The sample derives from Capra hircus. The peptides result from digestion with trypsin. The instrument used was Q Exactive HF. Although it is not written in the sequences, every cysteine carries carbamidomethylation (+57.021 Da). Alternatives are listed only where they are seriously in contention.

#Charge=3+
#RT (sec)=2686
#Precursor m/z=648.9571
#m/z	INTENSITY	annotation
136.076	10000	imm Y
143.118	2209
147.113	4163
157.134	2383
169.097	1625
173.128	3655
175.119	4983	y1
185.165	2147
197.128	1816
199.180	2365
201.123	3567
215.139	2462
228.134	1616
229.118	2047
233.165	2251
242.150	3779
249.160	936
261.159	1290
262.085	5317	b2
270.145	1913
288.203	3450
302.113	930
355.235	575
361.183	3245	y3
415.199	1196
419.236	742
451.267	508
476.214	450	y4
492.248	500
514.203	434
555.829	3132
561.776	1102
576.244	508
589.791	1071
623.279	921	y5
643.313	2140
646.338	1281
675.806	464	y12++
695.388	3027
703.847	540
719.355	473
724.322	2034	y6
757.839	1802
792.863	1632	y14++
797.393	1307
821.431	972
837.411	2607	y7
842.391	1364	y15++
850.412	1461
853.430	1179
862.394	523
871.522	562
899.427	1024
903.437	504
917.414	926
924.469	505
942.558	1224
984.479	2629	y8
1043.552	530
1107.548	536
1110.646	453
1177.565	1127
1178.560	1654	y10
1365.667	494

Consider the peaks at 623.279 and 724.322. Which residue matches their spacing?
A difference of 101.043 is observed; it matches threonine (T), residue mass 101.048.

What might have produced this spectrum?
TCVAYGDGHFLTFDGER
Assignment confidence: firm
Alternatives: none close

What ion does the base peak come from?
Ion imm Y is the peak at m/z 136.076: the immonium ion of tyrosine.